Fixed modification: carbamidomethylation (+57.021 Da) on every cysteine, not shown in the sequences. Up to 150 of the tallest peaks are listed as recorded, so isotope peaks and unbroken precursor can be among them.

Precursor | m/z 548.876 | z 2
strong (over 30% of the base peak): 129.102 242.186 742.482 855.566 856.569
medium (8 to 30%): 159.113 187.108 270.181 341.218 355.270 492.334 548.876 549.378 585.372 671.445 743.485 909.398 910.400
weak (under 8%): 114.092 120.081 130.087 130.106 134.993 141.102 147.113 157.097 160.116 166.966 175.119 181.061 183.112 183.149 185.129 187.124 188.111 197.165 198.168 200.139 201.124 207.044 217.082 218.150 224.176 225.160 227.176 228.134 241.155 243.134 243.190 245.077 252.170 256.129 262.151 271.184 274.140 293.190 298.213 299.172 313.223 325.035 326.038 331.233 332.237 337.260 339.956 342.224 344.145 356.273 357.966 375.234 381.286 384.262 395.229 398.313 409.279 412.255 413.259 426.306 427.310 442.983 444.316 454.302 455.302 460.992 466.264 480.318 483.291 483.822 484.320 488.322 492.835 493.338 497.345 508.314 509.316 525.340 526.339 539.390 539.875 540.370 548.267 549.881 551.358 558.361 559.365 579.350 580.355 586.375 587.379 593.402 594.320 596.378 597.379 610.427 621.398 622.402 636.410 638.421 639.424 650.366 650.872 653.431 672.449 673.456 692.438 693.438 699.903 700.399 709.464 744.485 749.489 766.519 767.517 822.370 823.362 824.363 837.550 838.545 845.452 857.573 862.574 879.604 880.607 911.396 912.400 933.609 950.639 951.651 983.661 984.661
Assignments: 147.113 y(1) +K; 218.150 y(2) +A; 331.233 y(3) +L; 444.316 y(4) +L; 558.361 y(5) +N; 671.445 y(6) +I; 742.482 y(7) +A; 855.566 y(8) +L; 983.661 y(9) +K; 492.334 y(9)++; 242.186 b(2) +IK; 355.270 b(3) +L; 426.306 b(4) +A; 539.390 b(5) +I; 653.431 b(6) +N; 766.519 b(7) +L; 879.604 b(8) +L; 950.639 b(9) +A; 129.102 y(1)-H2O; 130.087 y(1)-NH3; 200.139 y(2)-H2O; 201.124 y(2)-NH3; 313.223 y(3)-H2O; 483.822 y(9)-NH3++; 224.176 b(2)-H2O; 225.160 b(2)-NH3; 337.260 b(3)-H2O; 409.279 b(4)-NH3; 636.410 b(6)-NH3; 749.489 b(7)-NH3; 862.574 b(8)-NH3; 933.609 b(9)-NH3; 398.313 a(4); 539.875 precursor-H2O++; 548.876 precursor++; 185.129 internal LA; 227.176 internal LL; 228.134 internal IN; 298.213 internal LAI; 299.172 internal AIN; 341.218 internal INL; 412.255 internal LAIN; 454.302 internal INLL; 130.106 y(1)-H2O M+1; 243.190 b(2) M+1; 332.237 y(3) M+1; 342.224 internal INL M+1; 356.273 b(3) M+1; 413.259 internal LAIN M+1; 427.310 b(4) M+1; 455.302 internal INLL M+1; 484.320 y(9)-NH3++ M+1; 492.835 y(9)++ M+1; 493.338 y(9)++ M+2; 549.378 precursor++ M+1; 549.881 precursor++ M+2; 559.365 y(5) M+1; 672.449 y(6) M+1; 673.456 y(6) M+2; 743.485 y(7) M+1; 744.485 y(7) M+2; 767.517 b(7) M+1; 856.569 y(8) M+1; 857.573 y(8) M+2; 880.607 b(8) M+1; 984.661 y(9) M+1
Suggested sequence: IKLAINLLAK
Confidence: confident, 99%
PTMs: none
Formula: C52H97N13O12
Monoisotopic mass: 1095.7380 Da
Matched intensity: 70%
Taxon: Homo sapiens
Stretches of unproven order: none

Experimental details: Species sampled: Homo sapiens. The protein sample was treated with trypsin for digestion. Peptide fragmentation: HCD.